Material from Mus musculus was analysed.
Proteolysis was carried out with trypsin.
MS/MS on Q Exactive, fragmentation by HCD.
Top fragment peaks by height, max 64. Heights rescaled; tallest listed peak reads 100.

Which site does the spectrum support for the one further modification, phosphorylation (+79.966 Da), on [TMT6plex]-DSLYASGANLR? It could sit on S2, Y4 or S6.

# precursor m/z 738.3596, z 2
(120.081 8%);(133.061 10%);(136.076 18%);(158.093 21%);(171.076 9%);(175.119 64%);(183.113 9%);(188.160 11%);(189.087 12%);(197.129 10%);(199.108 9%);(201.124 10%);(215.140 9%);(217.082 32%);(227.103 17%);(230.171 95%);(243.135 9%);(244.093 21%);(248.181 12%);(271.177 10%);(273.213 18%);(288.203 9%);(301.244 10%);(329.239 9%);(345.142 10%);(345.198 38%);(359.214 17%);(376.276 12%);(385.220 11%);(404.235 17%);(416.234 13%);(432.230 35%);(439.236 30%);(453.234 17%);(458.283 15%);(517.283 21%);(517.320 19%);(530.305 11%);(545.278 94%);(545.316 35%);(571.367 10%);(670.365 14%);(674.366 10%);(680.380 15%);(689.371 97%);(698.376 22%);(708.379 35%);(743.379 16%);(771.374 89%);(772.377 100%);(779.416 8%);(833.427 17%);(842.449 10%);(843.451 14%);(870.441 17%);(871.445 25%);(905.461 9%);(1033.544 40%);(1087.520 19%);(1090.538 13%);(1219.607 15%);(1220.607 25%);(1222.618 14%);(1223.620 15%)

Assigned site S6: [TMT6plex]-DSLYAS[Phospho]GANLR. Supporting ion data: b4 at 708.379 and b5 at 779.416. Fit: S6, not Y4. There is a fit between b2 at 432.230, b3 at 545.316 and b4 at 708.379 and S6, and none between b2 at 432.230, b3 at 545.316 and b4 at 708.379 and S2.

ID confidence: 99%
Fragment ions:
m/z 175.119: y1 +R
m/z 288.203: y2 +L
m/z 530.305: y5 +GAN
m/z 345.198: b1 +[TMT6plex]-D
m/z 432.230: b2 +S
m/z 545.316: b3 +L
m/z 708.379: b4 +Y
m/z 779.416: b5 +A
m/z 158.093: y1-NH3
m/z 271.177: y2-NH3
m/z 385.220: y3-NH3
m/z 670.365: y7-H3PO4
m/z 833.427: y8-H3PO4
m/z 1033.544: y10-H3PO4
m/z 905.461: b7-H3PO4
m/z 1090.538: b9-H3PO4
m/z 404.235: a2
m/z 517.320: a3
m/z 680.380: a4
m/z 689.371: p-H3PO4^2
m/z 136.076: imm. Y
m/z 230.171: intact tag